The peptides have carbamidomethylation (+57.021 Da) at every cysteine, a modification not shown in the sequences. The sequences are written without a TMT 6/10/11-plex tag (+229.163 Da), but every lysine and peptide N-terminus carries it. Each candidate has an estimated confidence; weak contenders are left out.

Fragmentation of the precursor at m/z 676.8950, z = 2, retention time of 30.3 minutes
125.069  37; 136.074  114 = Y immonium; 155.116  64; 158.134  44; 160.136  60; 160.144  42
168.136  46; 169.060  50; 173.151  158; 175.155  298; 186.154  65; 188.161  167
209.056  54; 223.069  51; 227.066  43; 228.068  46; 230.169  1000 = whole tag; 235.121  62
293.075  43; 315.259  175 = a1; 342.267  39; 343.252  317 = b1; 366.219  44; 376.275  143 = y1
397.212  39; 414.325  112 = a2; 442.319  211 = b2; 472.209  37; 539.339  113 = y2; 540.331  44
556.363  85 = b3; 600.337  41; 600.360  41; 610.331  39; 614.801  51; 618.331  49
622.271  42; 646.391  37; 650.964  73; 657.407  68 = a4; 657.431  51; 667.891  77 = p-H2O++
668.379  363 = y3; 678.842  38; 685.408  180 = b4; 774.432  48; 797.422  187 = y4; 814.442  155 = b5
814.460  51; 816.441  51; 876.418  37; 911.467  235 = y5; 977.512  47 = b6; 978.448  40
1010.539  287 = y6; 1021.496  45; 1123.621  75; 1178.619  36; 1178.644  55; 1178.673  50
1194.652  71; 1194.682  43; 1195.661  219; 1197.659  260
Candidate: LVNEEYK - almost certain
PTMs: only the fixed ones
Molecular formula: C56[13C]8H103N11[15N]2O18
Calculated monoisotopic mass: 1351.7753 Da
Precursor error: +0.1 ppm
Share of listed intensity explained: 56%
Backbone bonds with an ion: 6 of 6
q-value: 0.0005
From protein: WD-40 repeat-containing protein MSI1 (HaLaN_17649, A0A699ZX37)
Measured neutral mass: 1351.775 Da

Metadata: Sample details: organism: Haematococcus pluvialis; material: extracellular vesicles from culture medium; treatment: high light (350 µmol/m2/s) and sodium acetate (45 mM) stress; extract: exosome protein extraction kit, tryptic peptides; method: TMT labelling, HPLC fractionation, LC-MS/MS. Digest: trypsin.